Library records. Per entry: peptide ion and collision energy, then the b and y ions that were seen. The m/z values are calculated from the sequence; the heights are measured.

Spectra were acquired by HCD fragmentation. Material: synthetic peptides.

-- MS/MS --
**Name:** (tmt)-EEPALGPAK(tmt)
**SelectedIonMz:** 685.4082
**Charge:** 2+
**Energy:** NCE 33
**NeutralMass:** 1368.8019
359.213	340 b1;
376.276	240 y1;
441.784	40 y7^2;
447.313	20 y2;
488.255	999 b2;
506.305	10 y8^2;
544.366	270 y3;
585.308	60 b3;
601.387	569 y4;
656.345	220 b4;
714.471	180 y5;
769.429	270 b5;
785.508	60 y6;
826.451	150 b6;
882.561	739 y7;
994.541	70 b8;
1011.604	80 y8

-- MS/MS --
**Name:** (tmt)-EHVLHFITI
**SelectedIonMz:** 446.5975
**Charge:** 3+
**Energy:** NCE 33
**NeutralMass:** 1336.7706
132.102	150 y1;
233.150	190 y2;
248.639	30 b2^2;
298.174	40 b3^2;
354.716	50 b4^2;
359.213	30 b1;
423.245	999 b5^2;
496.272	160 b2;
496.779	360 b6^2;
553.321	60 b7^2;
595.340	210 b3;
708.424	410 b4;
845.483	40 b5

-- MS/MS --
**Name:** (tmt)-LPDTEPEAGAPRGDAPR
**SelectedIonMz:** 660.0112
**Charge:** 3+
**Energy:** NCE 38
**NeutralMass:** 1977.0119
175.119	549 y1;
272.172	170 y2;
343.209	999 y3;
343.254	699 b1;
384.709	50 y7^2;
420.228	20 y8^2;
440.307	20 b2;
448.738	30 y9^2;
458.236	30 y4;
484.257	210 y10^2;
515.257	140 y5;
548.778	10 y11^2;
555.334	440 b3;
597.305	350 y12^2;
656.382	180 b4;
661.826	20 y13^2;
712.350	190 y14^2;
768.411	30 y7;
769.863	30 y15^2;
785.424	340 b5;
818.412	240 b14^2;
882.477	10 b6;
896.470	20 y9;
967.507	20 y10;
1011.520	50 b7;
1096.549	10 y11;
1139.578	20 b9;
1193.602	80 y12

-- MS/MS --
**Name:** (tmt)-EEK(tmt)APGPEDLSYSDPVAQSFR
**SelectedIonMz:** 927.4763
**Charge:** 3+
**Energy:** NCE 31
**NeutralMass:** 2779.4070
175.119	91 y1;
359.213	45 b1;
423.260	45 b3^2;
458.779	182 b4^2;
488.255	45 b2;
535.816	136 b6^2;
608.315	45 y5;
648.864	91 b8^2;
706.377	636 b9^2;
707.383	318 y6;
762.919	182 b10^2;
804.436	999 y7;
806.435	363 b11^2;
845.513	45 b3;
887.967	45 b12^2;
916.550	182 b4;
919.463	91 y8;
988.996	454 b14^2;
1006.495	136 y9;
1169.559	91 y10;
1256.591	136 y11;
1369.675	136 y12

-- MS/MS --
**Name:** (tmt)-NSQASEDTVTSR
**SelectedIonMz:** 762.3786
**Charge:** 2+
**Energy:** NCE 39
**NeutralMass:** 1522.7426
175.119	370 y1;
262.151	100 y2;
344.213	390 b1;
363.199	90 y3;
431.245	200 b2;
462.267	70 y4;
559.304	300 b3;
563.315	999 y5;
630.341	250 b4;
678.342	130 y6;
717.373	130 b5;
807.384	40 y7;
846.415	120 b6;
894.416	90 y8;
961.442	410 b7;
965.453	120 y9;
1062.490	130 b8;
1093.512	40 y10;
1161.558	60 b9;
1180.544	120 y11;
1262.606	20 b10;
1349.638	40 b11

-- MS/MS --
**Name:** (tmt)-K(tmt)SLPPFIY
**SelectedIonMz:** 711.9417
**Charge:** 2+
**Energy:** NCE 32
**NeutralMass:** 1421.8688
182.081	20 y1;
295.165	40 y2;
442.802	310 b4^2;
491.328	60 b5^2;
539.286	30 y4;
564.863	999 b6^2;
587.428	50 b1;
621.405	539 b7^2;
636.339	380 y5;
674.460	120 b2;
787.544	440 b3;
884.597	10 b4;
1128.718	170 b6;
1241.802	10 b7

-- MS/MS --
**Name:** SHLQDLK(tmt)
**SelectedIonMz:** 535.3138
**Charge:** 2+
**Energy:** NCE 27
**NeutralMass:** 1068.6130
225.098	999 b2;
338.182	559 b3;
376.276	400 y1;
423.268	40 y5^2;
466.241	140 b4;
489.360	230 y2;
491.798	130 y6^2;
581.268	100 b5;
604.387	290 y3;
694.352	90 b6;
732.445	579 y4;
845.529	609 y5

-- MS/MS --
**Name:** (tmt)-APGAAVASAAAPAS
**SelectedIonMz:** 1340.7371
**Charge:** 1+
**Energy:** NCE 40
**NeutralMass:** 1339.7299
274.140	80 y3;
301.207	999 b1;
398.260	60 b2;
455.282	200 b3;
526.319	569 b4;
597.356	679 b5;
696.424	330 b6;
767.461	230 b7;
854.493	220 b8;
925.530	100 b9;
996.568	50 b10

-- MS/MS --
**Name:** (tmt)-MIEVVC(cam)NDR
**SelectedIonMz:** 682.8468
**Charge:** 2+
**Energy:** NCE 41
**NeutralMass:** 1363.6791
175.119	959 y1;
290.146	60 y2;
361.211	519 b1;
404.189	90 y3;
446.203	40 y7^2;
474.295	250 b2;
564.219	90 y4;
603.337	999 b3;
663.288	70 y5;
702.406	470 b4;
762.356	200 y6;
801.474	150 b5;
891.399	110 y7;
1004.483	150 y8;
1190.575	70 b8

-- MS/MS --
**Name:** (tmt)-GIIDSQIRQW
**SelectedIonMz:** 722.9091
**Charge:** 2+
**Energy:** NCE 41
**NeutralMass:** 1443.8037
205.097	60 y1;
287.192	440 b1;
333.156	40 y2;
400.276	539 b2;
489.257	80 y3;
513.360	330 b3;
556.835	90 b8^2;
602.341	60 y4;
620.864	10 b9^2;
628.387	999 b4;
715.419	290 b5;
730.399	50 y5;
817.432	689 y6;
843.477	430 b6;
932.458	70 y7;
956.561	110 b7;
1045.542	70 y8;
1158.627	30 y9

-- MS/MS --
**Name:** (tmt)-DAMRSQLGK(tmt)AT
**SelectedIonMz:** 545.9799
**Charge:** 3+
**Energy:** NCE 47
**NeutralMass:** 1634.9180
120.066	100 y1;
345.197	749 b1;
352.192	150 b4^2;
395.708	40 b5^2;
416.234	999 b2;
459.737	70 b6^2;
544.790	110 b8^2;
547.275	589 b3;
548.361	90 y3;
605.382	579 y4;
646.371	310 y10^2;
703.376	60 b4;
718.466	240 y5;
790.408	280 b5;
918.466	50 b6;
933.557	70 y7;
1088.572	200 b8